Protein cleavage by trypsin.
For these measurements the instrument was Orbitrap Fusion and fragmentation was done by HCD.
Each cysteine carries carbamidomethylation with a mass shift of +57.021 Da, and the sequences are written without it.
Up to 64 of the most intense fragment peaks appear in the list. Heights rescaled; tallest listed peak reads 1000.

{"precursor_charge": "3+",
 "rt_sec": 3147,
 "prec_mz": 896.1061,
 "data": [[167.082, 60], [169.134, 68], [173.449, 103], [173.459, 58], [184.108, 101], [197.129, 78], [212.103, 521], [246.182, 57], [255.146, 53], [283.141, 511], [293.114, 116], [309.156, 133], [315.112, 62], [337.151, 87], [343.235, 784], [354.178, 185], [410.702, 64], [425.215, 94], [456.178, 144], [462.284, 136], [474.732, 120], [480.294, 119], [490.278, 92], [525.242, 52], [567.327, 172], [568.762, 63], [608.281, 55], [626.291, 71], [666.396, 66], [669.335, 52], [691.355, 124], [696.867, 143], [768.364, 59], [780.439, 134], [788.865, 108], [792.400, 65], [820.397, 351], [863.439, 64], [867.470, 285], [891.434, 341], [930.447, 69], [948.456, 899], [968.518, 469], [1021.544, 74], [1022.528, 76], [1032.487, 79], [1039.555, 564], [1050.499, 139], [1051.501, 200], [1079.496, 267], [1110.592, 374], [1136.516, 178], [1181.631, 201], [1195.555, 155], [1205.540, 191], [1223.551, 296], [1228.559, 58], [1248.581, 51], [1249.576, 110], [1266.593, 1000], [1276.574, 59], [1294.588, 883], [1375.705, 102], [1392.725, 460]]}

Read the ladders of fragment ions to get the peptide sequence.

Precursor record: m/z 896.1061 | charge 3+ | neutral mass 2685.296 Da.

Stepping through the y ions from the C-terminus, beginning from water plus a proton (19.018):
y2 246.182: +227.164 = tentatively K + V, order unknown
y3 343.235: +97.053 = P
y4 480.294: +137.059 = H
y5 567.327: +87.033 = S
y6 666.396: +99.069 = V
y7 780.439: +114.043 = N
y8 867.470: +87.031 = S
y9 968.518: +101.048 = T
y10 1039.555: +71.037 = A
y11 1110.592: +71.037 = A
y12 1181.631: +71.039 = A
y14 1392.725: +211.094 = tentatively N + P, order unknown
Last y ion to whole peptide (MH+): 1293.58 = a stretch of undetermined residues

b series, N-terminal end first, starting from the mass of a proton (1.007):
b ion 490.278: +489.271 = a stretch of undetermined residues
b ion 691.355: +201.077 = tentatively N + S, order unknown
b ion 820.397: +129.042 = E
b ion 891.434: +71.037 = A
b ion 948.456: +57.022 = G
b ion 1079.496: +131.040 = M
b ion 1136.516: +57.020 = G
b ion 1223.551: +87.035 = S
b ion 1294.588: +71.037 = A

These singly charged ions give only part of the sequence: <489.271><201.077>EAGMGSA<211.094>AAATSNVSHP<227.164>.

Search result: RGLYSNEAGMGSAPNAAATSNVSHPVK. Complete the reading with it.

489.271 = RGLY (calculated 489.270)
201.077 = SN (calculated 201.075)
211.094 = PN (calculated 211.096)
227.164 = VK (calculated 227.163)
The peptide's calculated mass is 2685.293 Da.

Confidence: confident
Marked peaks: y2 246.182, y3 343.235, y4 480.294, y5 567.327, y6 666.396, y7 780.439, y8 867.470, y9 968.518, y10 1039.555, y11 1110.592, y12 1181.631, y14 1392.725, y14^2 696.867, b4 490.278, b6 691.355, b7 820.397, b7^2 410.702, b8 891.434, b9 948.456, b9^2 474.732, b10 1079.496, b11 1136.516, b11^2 568.762, b12 1223.551, b13 1294.588, b16^2 788.865, y4-H2O 462.284, y10-H2O 1021.544, y10-NH3 1022.528, y14-NH3 1375.705, b9-H2O 930.447, b12-H2O 1205.540, b13-H2O 1276.574, b22-H2O^2 1051.501, a7 792.400, a8 863.439, a12 1195.555, a13 1266.593, internal PV-CO 169.134, internal PN-CO 184.108, internal PV 197.129, internal PN 212.103, internal APN 283.141, internal APNA 354.178, internal PNAAA 425.215